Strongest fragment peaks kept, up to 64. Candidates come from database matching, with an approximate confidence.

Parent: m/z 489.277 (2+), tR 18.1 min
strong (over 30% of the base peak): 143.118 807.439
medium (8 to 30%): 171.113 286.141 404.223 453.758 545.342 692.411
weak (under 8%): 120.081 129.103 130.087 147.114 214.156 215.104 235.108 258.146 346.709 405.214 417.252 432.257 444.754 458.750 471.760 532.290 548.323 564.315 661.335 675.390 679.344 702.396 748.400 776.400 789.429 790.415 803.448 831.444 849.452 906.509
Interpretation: AVDFLREK
Estimated probability: 0.99
Other candidates: none
Mods: none | Molecular formula: C44H72N12O13 | Intensity explained: 92% | Bonds covered: 7 of 7 | Stretches of unproven order: none
Fragment matches: y_1 147.114; y_3 432.257; y_4 545.342; y_5 692.411; y_5²⁺ 346.709; y_6 807.439; y_6²⁺ 404.223; y_7 906.509; y_7²⁺ 453.758; b_2 171.113; b_3 286.141; b_6 702.396; b_7 831.444; y_1-H2O 129.103; y_1-NH3 130.087; y_5-NH3 675.390; y_6-H2O 789.429; y_6-NH3 790.415; y_7-H2O²⁺ 444.754; a_2 143.118; a_3 258.146; a_7 803.448; int VD 215.104; int DFLR 532.290; Imm-F 120.081

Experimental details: Sample source (organism): Desulfofundulus sp. TPOSR. Conditions of this sample: strain: TPOSR (DSM 110707); genome: GCF_011393055.1; material: cells; treatment: lactate (20 mM) as electron donor; time: mid-exponential phase. Protein cleavage by trypsin. Instrument: Orbitrap Exploris 480, HCD.